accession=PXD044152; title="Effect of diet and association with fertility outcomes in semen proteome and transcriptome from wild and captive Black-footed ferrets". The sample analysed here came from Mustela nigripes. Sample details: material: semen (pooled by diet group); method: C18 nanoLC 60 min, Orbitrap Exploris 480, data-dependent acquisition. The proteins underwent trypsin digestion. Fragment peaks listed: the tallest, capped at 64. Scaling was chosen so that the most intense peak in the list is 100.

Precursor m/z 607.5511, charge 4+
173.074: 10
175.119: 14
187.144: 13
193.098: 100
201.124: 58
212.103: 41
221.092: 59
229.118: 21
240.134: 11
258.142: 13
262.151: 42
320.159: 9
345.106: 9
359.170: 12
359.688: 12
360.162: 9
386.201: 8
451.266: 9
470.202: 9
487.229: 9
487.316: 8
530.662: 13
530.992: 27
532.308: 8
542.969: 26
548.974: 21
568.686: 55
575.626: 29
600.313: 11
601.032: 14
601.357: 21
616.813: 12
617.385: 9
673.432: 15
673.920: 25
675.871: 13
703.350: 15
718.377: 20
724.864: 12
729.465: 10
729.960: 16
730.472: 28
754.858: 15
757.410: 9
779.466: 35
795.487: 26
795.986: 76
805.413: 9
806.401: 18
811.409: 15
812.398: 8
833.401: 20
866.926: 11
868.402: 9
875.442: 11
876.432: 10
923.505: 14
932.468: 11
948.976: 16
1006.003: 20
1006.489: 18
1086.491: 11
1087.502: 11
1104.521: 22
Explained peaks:
532.31 → y4
718.38 → y6
359.69 → y6++
833.40 → y7
932.47 → y8
1104.52 → y10
616.81 → y11++
754.86 → y13++
811.41 → y14++
875.44 → y15++
948.98 → y16++
1006.00 → y17++
703.35 → y18+++
221.09 → b2
320.16 → b3
258.14 → y2-NH3
386.20 → y3-H2O
1086.49 → y10-H2O
1087.50 → y10-NH3
866.93 → y15-NH3++
193.10 → a2
359.17 → internal-PNF
487.23 → internal-PNFQ
600.31 → internal-PNFQL
Interpretation: GYVPNFQLFEKGDVN[Deamidated]GEKEQK (99%)
Mods: deamidation on N15
Elemental formula: C109H163N27O36
Theoretical neutral mass: 2426.1754 Da
Bond coverage: 13 of 20
Observed mass: 2426.175 Da